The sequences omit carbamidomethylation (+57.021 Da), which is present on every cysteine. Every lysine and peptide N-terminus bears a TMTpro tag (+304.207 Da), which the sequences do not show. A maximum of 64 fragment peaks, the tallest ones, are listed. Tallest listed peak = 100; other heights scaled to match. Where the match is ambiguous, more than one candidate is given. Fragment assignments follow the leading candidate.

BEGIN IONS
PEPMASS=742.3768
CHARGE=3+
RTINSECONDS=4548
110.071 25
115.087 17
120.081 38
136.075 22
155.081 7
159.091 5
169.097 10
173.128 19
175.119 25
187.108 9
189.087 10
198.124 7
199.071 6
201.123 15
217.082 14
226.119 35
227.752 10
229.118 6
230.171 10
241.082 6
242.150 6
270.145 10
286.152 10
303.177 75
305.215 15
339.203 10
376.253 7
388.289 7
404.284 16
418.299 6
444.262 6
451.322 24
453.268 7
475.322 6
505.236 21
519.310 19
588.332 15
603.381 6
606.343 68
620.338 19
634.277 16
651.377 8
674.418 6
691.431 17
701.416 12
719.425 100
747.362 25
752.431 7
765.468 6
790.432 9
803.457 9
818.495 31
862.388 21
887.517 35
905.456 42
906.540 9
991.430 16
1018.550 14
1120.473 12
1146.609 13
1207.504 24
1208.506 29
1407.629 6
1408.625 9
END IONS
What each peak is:
- 175.12: y1 +R
- 303.18: y2 +Q
- 505.24: y4 +SD
- 634.28: y5 +E
- 747.36: y6 +L
- 862.39: y7 +D
- 991.43: y8 +E
- 1120.47: y9 +E
- 1207.50: y10 +S
- 1407.63: y12 +SL
- 404.28: b1 +V
- 519.31: b2 +D
- 606.34: b3 +S
- 719.43: b4 +L
- 818.50: b5 +V
- 286.15: y2-NH3
- 588.33: b3-H2O
- 701.42: b4-H2O
- 887.52: b6-H2O
- 691.43: a4
- 169.10: int(VS-H2O)
- 173.13: int(SL-CO)
- 187.11: int(VS)
- 189.09: int(SE-CO)
- 199.07: int(SE-H2O)
- 201.12: int(SL)
- 217.08: int(SE)
- 229.12: int(DL)
- 305.22: intact tag
- 1208.51: y10 M+1
- 1408.63: y12 M+1
What it could be: {"VDSLVSLSEEDLESDQR": 0.99}
Formula: C86[13C]7H154N22[15N]2O38
Intensity explained: 63%
Backbone bonds with an ion: 14 of 16
From protein: A-kinase anchor protein 13 (AKAP13, Q12802)
Residues: 1640-1656
Residues the ladder does not order: S6-L7, S14-D15

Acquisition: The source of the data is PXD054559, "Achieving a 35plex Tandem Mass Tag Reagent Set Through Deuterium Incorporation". The sample was prepared from Homo sapiens. Conditions of this sample: material: cells. Digestion: trypsin. Fragmentation method: HCD.